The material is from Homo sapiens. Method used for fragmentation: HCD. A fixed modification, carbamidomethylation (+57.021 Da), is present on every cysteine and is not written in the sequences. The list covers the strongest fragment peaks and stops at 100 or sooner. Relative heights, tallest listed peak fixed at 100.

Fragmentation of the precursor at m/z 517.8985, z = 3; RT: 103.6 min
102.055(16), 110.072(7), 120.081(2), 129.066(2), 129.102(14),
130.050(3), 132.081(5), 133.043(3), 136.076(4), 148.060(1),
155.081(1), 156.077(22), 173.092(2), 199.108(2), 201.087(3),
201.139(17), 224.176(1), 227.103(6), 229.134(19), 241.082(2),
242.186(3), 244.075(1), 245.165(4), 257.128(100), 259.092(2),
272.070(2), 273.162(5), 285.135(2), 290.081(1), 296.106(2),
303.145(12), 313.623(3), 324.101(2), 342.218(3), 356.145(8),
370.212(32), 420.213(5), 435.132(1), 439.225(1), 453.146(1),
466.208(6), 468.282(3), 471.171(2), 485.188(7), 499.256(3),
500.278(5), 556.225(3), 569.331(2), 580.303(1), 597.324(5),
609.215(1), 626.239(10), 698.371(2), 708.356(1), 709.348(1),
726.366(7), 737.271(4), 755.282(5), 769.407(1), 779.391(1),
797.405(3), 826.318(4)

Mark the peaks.
- 156.077: y1
- 303.145: y2
- 466.208: y3
- 626.239: y4
- 313.623: y4²⁺
- 755.282: y5
- 826.318: y6
- 242.186: b2
- 468.282: b4
- 597.324: b5
- 726.366: b6
- 797.405: b7
- 285.135: y2-H2O
- 737.271: y5-H2O
- 224.176: b2-H2O
- 580.303: b5-NH3
- 708.356: b6-H2O
- 779.391: b7-H2O
- 569.331: a5
- 698.371: a6
- 769.407: a7
- 356.145: internal-PEE
- 435.132: internal-ECY-H2O
- 453.146: internal-ECY
- 471.171: internal-CYF
- 485.188: internal-PEEE
- 556.225: internal-PEEEA
- 102.055: imm(E)
- 110.072: imm(H)
- 120.081: imm(F)
- 133.043: imm(C(cam))
- 136.076: imm(Y)

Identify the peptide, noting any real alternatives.
KLPEEEAECYFH
Confidence: 0.99

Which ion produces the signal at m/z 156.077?
What appears at m/z 156.077 is y1, namely the last residue (H), charge 1+.

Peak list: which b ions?
b2, b4, b5, b6 and b7.

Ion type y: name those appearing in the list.
y1, y2, y3, y4, y5 and y6.

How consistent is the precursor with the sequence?
The theoretical value, m/z 517.8977, yields a relative error of +1.6 ppm.